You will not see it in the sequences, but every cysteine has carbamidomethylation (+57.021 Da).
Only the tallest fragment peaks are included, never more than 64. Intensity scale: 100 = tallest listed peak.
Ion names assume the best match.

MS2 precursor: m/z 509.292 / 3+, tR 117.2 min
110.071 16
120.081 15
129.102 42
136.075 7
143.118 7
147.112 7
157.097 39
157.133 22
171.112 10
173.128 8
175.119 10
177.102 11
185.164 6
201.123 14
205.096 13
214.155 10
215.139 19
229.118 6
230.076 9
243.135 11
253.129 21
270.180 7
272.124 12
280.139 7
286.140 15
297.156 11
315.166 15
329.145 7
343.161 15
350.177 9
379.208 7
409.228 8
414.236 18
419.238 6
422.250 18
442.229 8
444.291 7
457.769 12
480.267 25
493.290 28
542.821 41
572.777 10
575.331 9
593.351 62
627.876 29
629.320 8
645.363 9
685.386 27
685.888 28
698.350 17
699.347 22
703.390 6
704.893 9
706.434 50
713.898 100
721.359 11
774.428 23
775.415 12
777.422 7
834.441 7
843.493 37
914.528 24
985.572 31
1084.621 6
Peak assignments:
y14^2: 713.90
y5: 593.35
y6: 706.43
a2: 129.10
y10^2: 542.82
b2: 157.10
y7: 843.49
y9: 985.57
y12^2: 627.88
y9^2: 493.29
y13^2 M+1: 685.89
y13^2: 685.39
y4: 480.27
y8: 914.53
y2: 253.13
y7^2: 422.25
a5: 414.24
imm(H): 110.07
int GDGL: 343.16
int DGL: 286.14
y8^2: 457.77
b3: 272.12
int GL: 171.11
y14-H2O^2: 704.89
int GDG: 230.08
b5: 442.23
y3: 409.23
b4: 329.15
int GLV: 270.18
int GL-CO: 143.12
int VAAH: 379.21
int AAH: 280.14
Possible sequences:
* VGDGLVAAHIIARPH (prob. 99%)
Molecular formula: C68H112N22O18
Theoretical neutral mass: 1524.8525 Da
Bond coverage: 13 of 14
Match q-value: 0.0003
Neutral mass: 1524.854 Da
Cleavage: one end was not made by the enzyme
Order not fixed by the main ion series: P14-H15

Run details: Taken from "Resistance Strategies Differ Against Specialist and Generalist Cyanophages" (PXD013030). The sample: organism: Synechococcus; treatment: cyanophage infection. Digested with trypsin. Instrument = Q Exactive; fragmentation = HCD.